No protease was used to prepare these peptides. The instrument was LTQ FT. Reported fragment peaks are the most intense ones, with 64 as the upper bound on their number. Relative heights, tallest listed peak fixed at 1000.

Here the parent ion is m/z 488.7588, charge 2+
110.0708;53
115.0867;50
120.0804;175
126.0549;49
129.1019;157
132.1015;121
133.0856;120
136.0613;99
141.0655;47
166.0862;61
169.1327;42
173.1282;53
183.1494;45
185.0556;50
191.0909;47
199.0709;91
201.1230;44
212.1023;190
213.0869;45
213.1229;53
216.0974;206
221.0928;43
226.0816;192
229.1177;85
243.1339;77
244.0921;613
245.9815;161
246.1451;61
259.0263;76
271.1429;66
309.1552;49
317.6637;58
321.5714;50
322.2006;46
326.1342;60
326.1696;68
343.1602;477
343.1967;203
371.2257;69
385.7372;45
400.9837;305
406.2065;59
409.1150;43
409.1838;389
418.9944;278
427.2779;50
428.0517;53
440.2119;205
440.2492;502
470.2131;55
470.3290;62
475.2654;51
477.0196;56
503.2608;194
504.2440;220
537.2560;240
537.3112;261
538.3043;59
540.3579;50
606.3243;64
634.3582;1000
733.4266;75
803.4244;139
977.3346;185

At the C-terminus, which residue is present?
Leucine or isoleucine [L/I].

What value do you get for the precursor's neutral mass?
975.503 Da, obtained as 2 × (m/z − 1.00728).

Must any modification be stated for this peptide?
No modifications to list.

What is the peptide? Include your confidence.
NEVPPPPNL
ID confidence: near certain
Next best: none found

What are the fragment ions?
634.3582 y6
244.0921 b2
440.2492 y4
343.1602 b3
216.0974 a2
440.2119 b4
343.1967 y3
503.2608 int(PPPPN)
226.0816 b2-18
212.1023 int(PN)
132.1015 y1
229.1177 y2-17
733.4266 y7
326.1696 y3-17
246.1451 y2
326.1342 b3-17
406.2065 int(PPPN)
309.1552 int(PPN)

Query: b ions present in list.
b2, b3 and b4.

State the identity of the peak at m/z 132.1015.
The peak at m/z 132.1015 is the ion y1, which here means the last residue (L), charge 1+.